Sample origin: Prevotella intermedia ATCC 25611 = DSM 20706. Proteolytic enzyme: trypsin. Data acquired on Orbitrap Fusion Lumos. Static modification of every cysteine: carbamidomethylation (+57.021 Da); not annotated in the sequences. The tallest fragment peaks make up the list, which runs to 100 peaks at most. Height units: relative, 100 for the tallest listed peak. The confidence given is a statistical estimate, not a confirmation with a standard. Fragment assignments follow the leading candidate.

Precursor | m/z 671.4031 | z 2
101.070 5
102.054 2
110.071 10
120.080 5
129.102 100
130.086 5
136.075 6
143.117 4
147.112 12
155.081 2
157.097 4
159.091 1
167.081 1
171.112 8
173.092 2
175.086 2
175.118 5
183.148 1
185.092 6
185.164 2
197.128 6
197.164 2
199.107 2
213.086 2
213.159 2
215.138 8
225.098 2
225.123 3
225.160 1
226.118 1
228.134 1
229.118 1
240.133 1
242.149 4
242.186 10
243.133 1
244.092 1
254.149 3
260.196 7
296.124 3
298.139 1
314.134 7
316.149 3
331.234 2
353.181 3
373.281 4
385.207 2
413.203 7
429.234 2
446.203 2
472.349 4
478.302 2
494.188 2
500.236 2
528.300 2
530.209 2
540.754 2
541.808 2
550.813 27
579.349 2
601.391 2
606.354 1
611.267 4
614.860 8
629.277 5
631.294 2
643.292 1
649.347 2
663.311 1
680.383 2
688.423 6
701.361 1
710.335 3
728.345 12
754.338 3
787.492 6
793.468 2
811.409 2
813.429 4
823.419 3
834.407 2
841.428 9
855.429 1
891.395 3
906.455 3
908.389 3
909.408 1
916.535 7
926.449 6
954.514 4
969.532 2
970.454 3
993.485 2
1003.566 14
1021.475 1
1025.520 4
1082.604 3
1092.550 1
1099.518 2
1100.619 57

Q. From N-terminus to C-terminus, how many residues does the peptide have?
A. The peptide is 12 residues long.

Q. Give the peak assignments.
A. y1 +K = 147.112, y2 +L = 260.196, y3 +L = 373.281, y4 +V = 472.349, y5 +E = 601.391, y6 +S = 688.423, y7 +V = 787.492, y8 +E = 916.535, y9 +S = 1003.566, y10 +P = 1100.619, y10^2+ = 550.813, y11^2+ +K = 614.860, b2 +IK = 242.186, b9 = 969.532, b10 +L = 1082.604, b10^2+ = 541.808, y1-18 = 129.102, y1-17 = 130.086, b2-17 = 225.160, int. PSE-18 = 296.124, int. SEV-18 = 298.139, int. PSE = 314.134, int. SEV = 316.149, int. PSEV = 413.203, int. SEVL = 429.234, int. PSEVS = 500.236, int. PSEVSE = 629.277, imm. E = 102.054

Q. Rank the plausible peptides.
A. IKPSEVSEVLLK
ID confidence: 99%
Likely interfering peptide: ELQDEM[+15.9949]TFALK (2+, m/z 670.82): b2 = 243.133, y3 = 331.234, y4 = 478.302, y5 = 579.349, y7 = 855.429, y8 = 970.454